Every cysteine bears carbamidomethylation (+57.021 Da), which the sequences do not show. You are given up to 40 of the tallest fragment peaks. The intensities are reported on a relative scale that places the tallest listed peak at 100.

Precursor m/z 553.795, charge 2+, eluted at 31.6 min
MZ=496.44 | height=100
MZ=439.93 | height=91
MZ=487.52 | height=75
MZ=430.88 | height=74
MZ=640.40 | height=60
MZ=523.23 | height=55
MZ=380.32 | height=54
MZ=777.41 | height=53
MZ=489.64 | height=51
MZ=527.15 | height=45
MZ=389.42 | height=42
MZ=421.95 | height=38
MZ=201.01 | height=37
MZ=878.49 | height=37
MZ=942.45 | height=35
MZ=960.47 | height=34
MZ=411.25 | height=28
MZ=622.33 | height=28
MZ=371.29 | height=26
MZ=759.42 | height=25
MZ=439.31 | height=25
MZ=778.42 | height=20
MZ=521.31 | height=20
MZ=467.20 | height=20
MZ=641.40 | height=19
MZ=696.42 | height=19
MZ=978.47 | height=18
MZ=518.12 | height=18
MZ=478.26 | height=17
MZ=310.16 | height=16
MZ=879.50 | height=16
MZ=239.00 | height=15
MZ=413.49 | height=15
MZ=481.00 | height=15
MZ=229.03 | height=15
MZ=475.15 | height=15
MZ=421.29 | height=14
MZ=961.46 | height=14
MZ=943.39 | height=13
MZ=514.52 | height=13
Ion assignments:
  496.44 y8++
  439.93 y7++
  640.40 y5+
  777.41 y6+
  389.42 y6++
  201.01 a2+
  878.49 y7+
  942.45 b8-H2O+
  960.47 b8+
  411.25 y3+
  622.33 y5-H2O+
  759.42 y6-H2O+
  778.42 y6+ isotope
  521.31 y4-H2O+
  467.20 b4+
  641.40 y5+ isotope
  696.42 b6+
  310.16 y2+
  879.50 y7+ isotope
  229.03 b2+
  961.46 b8+ isotope
  943.39 b8-H2O+ isotope
Proposed peptide: DLTHTKTYK (almost certain, 99%)
PTMs: none; Formula: C49H79N13O16; Calculated monoisotopic mass: 1105.5768 Da; Explained intensity: 56%; From protein: UDP-glucose 4-epimerase uge1 (uge1, Q9Y7X5); Protein's organism: Schizosaccharomyces pombe; Neutral mass: 1105.575 Da

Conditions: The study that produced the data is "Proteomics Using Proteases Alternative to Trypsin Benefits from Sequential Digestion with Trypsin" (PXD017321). The sample was prepared from Schizosaccharomyces pombe OY26. Recorded for this sample: strain: oy26; material: whole cell lysate; extract: in-gel digest with AspN. Digestion protease: Asp-N. Fragmentation: CID; instrument: LTQ Orbitrap Elite. Expect fragment mass errors of up to 0.5 m/z.